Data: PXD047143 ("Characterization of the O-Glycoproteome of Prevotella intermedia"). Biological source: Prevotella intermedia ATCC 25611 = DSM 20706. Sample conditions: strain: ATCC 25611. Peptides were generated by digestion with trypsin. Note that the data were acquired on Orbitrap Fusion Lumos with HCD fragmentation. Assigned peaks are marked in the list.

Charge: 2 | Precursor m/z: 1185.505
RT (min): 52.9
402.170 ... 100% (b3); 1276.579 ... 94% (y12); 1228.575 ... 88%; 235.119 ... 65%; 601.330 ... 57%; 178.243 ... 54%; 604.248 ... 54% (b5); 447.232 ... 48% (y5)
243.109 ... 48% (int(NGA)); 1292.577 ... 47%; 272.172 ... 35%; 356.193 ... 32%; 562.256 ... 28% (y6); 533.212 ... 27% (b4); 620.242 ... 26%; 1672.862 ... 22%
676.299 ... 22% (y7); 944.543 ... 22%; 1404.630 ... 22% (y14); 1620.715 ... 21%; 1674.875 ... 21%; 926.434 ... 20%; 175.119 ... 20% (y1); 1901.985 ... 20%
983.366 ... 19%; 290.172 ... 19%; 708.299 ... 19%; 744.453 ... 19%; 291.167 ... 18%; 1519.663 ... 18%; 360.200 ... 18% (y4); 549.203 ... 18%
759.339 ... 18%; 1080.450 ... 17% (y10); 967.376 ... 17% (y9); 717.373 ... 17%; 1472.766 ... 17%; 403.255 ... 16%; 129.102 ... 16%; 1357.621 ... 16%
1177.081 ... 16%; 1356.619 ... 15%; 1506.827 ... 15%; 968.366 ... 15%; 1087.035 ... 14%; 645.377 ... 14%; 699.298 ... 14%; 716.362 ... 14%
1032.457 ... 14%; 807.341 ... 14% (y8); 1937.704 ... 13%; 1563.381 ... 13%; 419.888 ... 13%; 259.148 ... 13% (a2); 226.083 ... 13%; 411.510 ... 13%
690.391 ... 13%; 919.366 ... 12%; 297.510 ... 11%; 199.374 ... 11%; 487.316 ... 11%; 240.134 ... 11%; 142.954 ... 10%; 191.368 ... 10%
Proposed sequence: [+42.0106]-IMDMAM[+15.9949]TNGAPVIC[+57.0215]MNDSGGAR
Chance of being right: 80%
Close rivals: [+42.0106]-IMDM[+15.9949]AMTNGAPVIC[+57.0215]MNDSGGAR (10%)
Positional isomers that this scan does not fully resolve.
Precursor neutral mass: 2368.995 Da